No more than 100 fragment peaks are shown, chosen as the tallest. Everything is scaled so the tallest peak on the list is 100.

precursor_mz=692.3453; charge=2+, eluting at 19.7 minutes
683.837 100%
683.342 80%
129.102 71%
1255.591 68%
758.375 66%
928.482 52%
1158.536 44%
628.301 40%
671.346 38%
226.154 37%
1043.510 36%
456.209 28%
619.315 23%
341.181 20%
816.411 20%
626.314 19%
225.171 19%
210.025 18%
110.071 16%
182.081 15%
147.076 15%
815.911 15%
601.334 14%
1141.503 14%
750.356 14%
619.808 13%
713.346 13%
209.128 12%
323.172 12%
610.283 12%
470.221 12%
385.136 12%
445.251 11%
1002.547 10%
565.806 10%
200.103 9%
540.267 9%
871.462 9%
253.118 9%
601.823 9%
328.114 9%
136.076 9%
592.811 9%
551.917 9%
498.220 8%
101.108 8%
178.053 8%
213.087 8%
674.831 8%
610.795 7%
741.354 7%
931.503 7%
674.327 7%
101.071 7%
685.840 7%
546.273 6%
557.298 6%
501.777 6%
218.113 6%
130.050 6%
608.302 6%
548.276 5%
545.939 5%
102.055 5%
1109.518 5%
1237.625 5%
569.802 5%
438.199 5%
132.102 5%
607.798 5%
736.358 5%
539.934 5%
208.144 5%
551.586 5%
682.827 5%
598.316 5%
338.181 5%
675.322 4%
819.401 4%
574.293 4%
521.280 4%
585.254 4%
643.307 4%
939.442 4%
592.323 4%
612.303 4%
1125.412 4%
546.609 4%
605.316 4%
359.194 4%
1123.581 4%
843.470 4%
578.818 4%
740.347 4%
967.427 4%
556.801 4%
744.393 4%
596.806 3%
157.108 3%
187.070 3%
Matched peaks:
147.076 y1 +Q
218.113 y2 +A
445.251 y4 +RA
574.293 y5 +E
671.346 y6 +P
758.375 y7 +S
871.462 y8 +I
928.482 y9 +G
1043.510 y10 +D
1158.536 y11 +D
1255.591 y12 +P
628.301 y12++
226.154 b2 +KP
341.181 b3 +D
456.209 b4 +D
626.314 b6 +GI
713.346 b7 +S
939.442 b9 +PE
470.221 b9++
548.276 b10++ +R
1237.625 b12 +AA
619.315 b12++
130.050 y1-NH3
200.103 y2-H2O
741.354 y7-NH3
1141.503 y11-NH3
208.144 b2-H2O
209.128 b2-NH3
323.172 b3-H2O
438.199 b4-H2O
608.302 b6-H2O
610.795 b12-NH3++
101.108 a1
598.316 a6
683.342 precursor-H2O++
683.837 precursor-NH3++
213.087 int PD
328.114 int PDD
385.136 int PDDG
498.220 int PDDGI
585.254 int PDDGIS
101.071 imm(Q)
102.055 imm(E)
ID: KPDDGISPERAAQ, 99%
Modified residues: none; Monoisotopic mass: 1382.6790 Da; Share of listed intensity explained: 65%; Bond coverage: 12 of 12; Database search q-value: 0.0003; Protein match: Far upstream element-binding protein 3 (FUBP3, Q96I24); Position in protein: 290-302; Taxon: Homo sapiens; Cleavage: one end was not made by the enzyme; Stretches of unproven order: none

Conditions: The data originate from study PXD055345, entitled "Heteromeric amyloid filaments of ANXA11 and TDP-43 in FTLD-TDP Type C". Source species: Homo sapiens. The sample: material: prefrontal cortex, sarkosyl-insoluble filament extract; clinical group: FTLD-TDP type C; extract: sarkosyl-insoluble, chymotrypsin digest; fraction: 1. Cleaved with chymotrypsin. Acquisition: HCD on Q Exactive Plus.